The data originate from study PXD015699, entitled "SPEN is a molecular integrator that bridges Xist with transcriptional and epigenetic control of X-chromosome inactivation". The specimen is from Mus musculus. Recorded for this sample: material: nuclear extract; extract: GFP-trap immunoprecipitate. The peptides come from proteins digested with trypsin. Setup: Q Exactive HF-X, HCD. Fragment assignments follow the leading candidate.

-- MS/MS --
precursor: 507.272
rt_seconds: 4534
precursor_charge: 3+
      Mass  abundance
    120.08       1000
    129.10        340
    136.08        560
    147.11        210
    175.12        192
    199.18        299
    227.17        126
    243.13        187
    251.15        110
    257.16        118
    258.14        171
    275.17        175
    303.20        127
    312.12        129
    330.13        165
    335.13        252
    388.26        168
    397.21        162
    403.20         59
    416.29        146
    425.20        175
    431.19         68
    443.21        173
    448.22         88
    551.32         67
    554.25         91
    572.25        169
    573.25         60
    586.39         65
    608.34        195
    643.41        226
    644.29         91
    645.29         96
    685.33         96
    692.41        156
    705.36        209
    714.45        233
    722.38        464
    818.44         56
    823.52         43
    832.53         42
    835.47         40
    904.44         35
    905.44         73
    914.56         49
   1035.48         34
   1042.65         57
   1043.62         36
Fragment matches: 129.10 = y1-18, 136.08 = Imm-Y, 147.11 = y1, 199.18 = int. LI-28, 227.17 = int. LI, 243.13 = int. LE, 257.16 = y2-18, 258.14 = y2-17, 275.17 = y2, 312.12 = b3-18, 330.13 = b3, 335.13 = int. NGY, 388.26 = y3, 425.20 = b4-18, 443.21 = b4, 551.32 = y4, 554.25 = b5-18, 572.25 = b5, 608.34 = y5, 685.33 = b6, 705.36 = y6-17, 722.38 = y6, 818.44 = y7-17, 835.47 = y7
Best hit: EEALELINGYIQK
Certainty: 99%
Modifications: none
Monoisotopic mass: 1518.7930 Da
From protein: Peptidyl-prolyl cis-trans isomerase NIMA-interacting 1 (Pin1, Q9QUR7)
Protein positions: 85-97
Organism: Mus musculus
Precursor neutral mass: 1518.794 Da
Stretches of unproven order: E1-A3